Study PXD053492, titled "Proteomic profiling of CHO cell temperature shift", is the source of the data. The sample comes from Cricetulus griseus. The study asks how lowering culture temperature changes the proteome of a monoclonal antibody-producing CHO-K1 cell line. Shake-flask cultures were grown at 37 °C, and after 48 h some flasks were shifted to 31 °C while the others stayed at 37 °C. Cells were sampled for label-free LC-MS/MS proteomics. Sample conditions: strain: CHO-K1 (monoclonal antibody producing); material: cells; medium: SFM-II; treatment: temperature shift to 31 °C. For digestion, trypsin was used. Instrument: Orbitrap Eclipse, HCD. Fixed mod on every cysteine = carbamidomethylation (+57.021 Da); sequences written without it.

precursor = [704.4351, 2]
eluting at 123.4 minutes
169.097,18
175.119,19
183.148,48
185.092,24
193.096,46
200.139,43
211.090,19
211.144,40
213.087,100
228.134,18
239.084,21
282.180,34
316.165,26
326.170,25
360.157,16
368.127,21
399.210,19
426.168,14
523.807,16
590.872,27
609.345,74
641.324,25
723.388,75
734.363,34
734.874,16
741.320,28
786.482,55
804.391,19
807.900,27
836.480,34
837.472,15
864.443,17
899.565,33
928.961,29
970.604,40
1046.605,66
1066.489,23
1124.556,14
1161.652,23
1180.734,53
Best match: NLPLALSALVQLR
Assignment confidence: probable
Alternatives: none
Modifications: none; Elemental formula: C64H114N18O17; Monoisotopic mass: 1406.8609 Da; Precursor mass error: -3.8 ppm; Bond coverage: 5 of 12; Observed mass: 1406.856 Da
Marked peaks: y1 = 175.12 | y7 = 786.48 | y8 = 899.57 | y9 = 970.60 | y11 = 1180.73 | y11++ = 590.87 | b2 = 228.13 | a2 = 200.14 | int PLA = 282.18